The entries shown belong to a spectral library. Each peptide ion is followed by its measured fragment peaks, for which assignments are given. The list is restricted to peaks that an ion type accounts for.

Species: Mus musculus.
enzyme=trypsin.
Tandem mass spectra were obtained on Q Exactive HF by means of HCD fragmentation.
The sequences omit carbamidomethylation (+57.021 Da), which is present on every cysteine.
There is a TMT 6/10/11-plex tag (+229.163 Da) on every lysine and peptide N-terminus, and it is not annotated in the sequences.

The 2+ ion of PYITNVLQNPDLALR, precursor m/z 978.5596
157.134:4 (int. LA-28) / 158.092:12 (y1-17) / 175.119:47 (y1) / 185.129:7 (int. LA) / 212.103:5 (int. NP) /
213.087:15 (int. PD) / 216.098:6 (int. TN) / 230.170:100 (whole tag) / 242.150:5 (int. LQ) / 243.109:4 (int. QN) /
271.176:12 (y2-17) / 288.203:5 (y2) / 315.166:5 (int. TNV) / 326.171:12 (int. PDL) / 327.222:4 (b1) /
342.213:6 (y3-17) / 359.240:7 (y3) / 397.208:10 (int. PDLA) / 462.291:34 (a2) / 472.324:84 (y4) /
490.286:43 (b2) / 570.324:5 (y5-17) / 575.376:18 (a3) / 603.371:20 (b3) / 684.404:14 (y6) /
704.418:11 (b4) / 781.420:7 (y7-17) / 798.447:5 (y7) / 818.462:30 (b5) / 889.534:5 (a6) /
890.540:5 (a6 13C) / 917.530:23 (b6) / 1030.614:10 (b7) / 1031.618:12 (b7 13C) / 1039.589:7 (y9) /
1040.592:8 (y9 13C) / 1158.675:4 (b8) / 1252.703:5 (y11) / 1253.703:6 (y11 13C) / 1353.749:7 (y12)
Match confidence: 0.99

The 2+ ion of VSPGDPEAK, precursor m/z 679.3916
230.170:100 (whole tag) / 270.109:4 (int. PGD) / 298.139:1 (int. PEA) / 301.243:19 (a1) / 329.238:19 (b1) /
357.140:2 (int. SPGD) / 376.275:15 (y1) / 388.275:3 (a2) / 416.270:16 (b2) / 447.313:13 (y2) /
576.358:2 (y3) / 673.409:46 (y4) / 685.372:22 (b5) / 942.509:5 (y7) / 1029.541:2 (y8)
Match confidence: 0.99